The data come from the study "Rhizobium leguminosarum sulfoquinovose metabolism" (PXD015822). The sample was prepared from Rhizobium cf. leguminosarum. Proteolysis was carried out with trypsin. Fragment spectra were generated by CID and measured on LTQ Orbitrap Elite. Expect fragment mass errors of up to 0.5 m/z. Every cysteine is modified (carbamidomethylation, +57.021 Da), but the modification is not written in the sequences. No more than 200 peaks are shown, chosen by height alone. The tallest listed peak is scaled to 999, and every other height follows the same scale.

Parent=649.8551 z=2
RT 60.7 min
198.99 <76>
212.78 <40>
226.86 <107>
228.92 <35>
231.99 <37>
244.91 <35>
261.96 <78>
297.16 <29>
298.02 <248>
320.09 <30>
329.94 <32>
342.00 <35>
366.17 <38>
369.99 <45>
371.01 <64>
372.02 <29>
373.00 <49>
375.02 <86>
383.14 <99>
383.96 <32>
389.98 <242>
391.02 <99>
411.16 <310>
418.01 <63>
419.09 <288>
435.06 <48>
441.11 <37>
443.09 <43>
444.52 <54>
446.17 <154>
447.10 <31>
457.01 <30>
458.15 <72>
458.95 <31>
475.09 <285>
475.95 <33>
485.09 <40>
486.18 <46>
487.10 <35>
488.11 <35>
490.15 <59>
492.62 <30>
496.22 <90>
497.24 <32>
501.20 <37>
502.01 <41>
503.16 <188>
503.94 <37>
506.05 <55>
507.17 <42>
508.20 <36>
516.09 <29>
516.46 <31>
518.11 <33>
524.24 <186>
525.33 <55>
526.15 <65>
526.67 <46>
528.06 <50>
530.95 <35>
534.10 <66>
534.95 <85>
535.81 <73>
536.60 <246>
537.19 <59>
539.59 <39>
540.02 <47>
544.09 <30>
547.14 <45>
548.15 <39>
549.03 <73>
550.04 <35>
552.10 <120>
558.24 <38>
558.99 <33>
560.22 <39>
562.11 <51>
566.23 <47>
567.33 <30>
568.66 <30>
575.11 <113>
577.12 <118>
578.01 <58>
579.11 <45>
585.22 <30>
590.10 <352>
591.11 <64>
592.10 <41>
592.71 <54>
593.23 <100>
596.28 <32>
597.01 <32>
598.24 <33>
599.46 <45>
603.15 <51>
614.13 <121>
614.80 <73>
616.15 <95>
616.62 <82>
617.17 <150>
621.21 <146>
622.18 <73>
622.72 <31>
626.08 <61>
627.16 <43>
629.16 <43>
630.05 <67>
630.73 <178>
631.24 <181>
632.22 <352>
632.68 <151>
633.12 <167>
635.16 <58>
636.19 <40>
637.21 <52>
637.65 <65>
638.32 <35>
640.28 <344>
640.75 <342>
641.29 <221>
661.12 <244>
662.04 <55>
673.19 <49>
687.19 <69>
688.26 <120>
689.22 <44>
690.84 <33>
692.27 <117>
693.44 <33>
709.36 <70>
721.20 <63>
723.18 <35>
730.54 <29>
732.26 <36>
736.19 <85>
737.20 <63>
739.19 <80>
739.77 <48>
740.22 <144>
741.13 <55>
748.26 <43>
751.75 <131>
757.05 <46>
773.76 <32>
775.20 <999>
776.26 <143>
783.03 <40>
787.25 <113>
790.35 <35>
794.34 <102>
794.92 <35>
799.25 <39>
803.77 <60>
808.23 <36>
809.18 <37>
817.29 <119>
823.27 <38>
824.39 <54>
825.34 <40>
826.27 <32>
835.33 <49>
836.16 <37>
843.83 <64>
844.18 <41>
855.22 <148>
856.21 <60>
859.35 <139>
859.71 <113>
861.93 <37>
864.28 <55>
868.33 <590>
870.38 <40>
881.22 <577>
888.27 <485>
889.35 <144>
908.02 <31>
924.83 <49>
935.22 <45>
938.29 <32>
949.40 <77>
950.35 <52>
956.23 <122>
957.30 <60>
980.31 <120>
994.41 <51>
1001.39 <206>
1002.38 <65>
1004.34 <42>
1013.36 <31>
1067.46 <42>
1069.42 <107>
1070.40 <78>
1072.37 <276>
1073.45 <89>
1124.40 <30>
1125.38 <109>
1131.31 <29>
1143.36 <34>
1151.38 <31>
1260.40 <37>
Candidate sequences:
* ILALLNADGGEGR - confident, 99%
Chemical formula: C55H95N17O19; Monoisotopic mass: 1297.6990 Da; Precursor mass error: -2.6 ppm; Explained intensity: 35%; Backbone bonds with an ion: 11 of 12; Order not shown by the fragments: G10-E11
Fragment assignments:
775.20 y8
881.22 b9
888.27 y9
590.10 y6
640.75 prec-H2O(2+)
411.16 b4
475.09 y5
1072.37 y11
298.02 b3
536.60 y11(2+)
661.12 y7
1001.39 y10
524.24 b5
621.21 b6-NH3
889.35 y9 isotope
776.26 y8 isotope
692.27 b7-NH3
593.23 y12(2+)
383.14 a4
496.22 a5
1073.45 y11 isotope
622.18 b6-NH3 isotope
709.36 b7
1002.38 y10 isotope
591.11 y6 isotope
418.01 y4
525.33 b5 isotope
662.04 y7 isotope
824.39 b8
1067.46 b11
231.99 y2
475.95 y5 isotope
693.44 b7-NH3 isotope
1124.40 b12